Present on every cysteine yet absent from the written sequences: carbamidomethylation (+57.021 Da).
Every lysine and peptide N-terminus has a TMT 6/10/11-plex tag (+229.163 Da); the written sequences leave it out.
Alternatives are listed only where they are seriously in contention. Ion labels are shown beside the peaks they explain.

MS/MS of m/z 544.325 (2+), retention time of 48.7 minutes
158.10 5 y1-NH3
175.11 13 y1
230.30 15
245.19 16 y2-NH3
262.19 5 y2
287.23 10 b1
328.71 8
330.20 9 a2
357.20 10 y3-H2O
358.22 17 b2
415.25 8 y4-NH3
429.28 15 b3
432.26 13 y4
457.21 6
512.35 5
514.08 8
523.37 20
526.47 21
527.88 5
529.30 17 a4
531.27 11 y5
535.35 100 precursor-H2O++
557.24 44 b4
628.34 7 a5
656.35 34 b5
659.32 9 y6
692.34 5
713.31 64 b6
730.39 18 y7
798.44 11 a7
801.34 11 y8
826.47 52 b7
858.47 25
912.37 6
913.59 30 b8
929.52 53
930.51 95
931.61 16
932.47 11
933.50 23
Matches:
#1 GAAQVGISR (prob. 99%)
Formula: C43[13C]4H83N14[15N]O14 | Calculated mass: 1086.6348 Da | Cleavages seen: 8 of 8 | Residues whose order the peaks leave open: none

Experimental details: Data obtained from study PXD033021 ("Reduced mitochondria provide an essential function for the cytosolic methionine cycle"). The origin of the sample is Paratrimastix pyriformis. Conditions of this sample: material: cells; tmt channels: differential centrifugation subcellular fractions (LOPIT). The peptides come from proteins digested with trypsin. Spectra from Orbitrap Fusion, fragmentation method CID. Fragment tolerance: 0.5 m/z.